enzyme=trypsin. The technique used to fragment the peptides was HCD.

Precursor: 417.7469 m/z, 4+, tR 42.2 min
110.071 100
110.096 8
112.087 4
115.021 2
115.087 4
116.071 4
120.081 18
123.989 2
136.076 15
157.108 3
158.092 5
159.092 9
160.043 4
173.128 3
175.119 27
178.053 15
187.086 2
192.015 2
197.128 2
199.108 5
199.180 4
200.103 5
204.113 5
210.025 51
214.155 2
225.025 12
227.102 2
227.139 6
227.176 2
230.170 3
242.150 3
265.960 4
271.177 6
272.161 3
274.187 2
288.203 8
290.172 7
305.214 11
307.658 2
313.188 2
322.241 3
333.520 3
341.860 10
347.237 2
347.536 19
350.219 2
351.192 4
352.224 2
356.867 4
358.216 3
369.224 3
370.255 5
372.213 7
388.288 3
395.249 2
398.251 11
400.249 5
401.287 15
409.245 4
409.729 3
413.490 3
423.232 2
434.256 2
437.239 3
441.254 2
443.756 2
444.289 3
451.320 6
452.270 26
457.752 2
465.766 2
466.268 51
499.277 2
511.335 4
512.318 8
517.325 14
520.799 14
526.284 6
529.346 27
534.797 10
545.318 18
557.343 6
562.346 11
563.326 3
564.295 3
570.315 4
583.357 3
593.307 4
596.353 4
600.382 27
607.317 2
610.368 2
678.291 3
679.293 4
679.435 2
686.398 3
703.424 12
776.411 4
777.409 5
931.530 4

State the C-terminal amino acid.
Arginine, i.e. R.

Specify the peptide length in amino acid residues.
Peptide length = 11 residues.

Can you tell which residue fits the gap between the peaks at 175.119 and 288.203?
A residue mass of 113.084, that of leucine or isoleucine (L/I), matches the observed gap of 113.084.

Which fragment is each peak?
Imm-H (110.071), b5^2 (466.268), y4 (529.346), y5 (600.382), y1 (175.119), y3 (401.287), tag ion (305.214), b6^2 (534.797), y4-NH3 (512.318), y2 (288.203), b6-NH3^2 (526.284), y2-NH3 (271.177), y1-NH3 (158.092), internal AQ (200.103), b4^2 (409.245), b5 (931.530), internal LL-CO (199.180), y4-H2O (511.335), Imm-R-NH3 (112.087), b6^3 (356.867), b7^2 (570.315), y6^2 (369.224), y1-H2O (157.108), parent-NH3^4 (413.490), internal QL (242.150), y5-NH3 (583.357), internal LL (227.176), internal AQL (313.188), b3^2 (352.224), b8^3 (423.232), internal QL-CO (214.155), b5-NH3^2 (457.752)

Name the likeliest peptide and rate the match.
- [TMTpro]-RLENNHAQLLR (confidence 99%)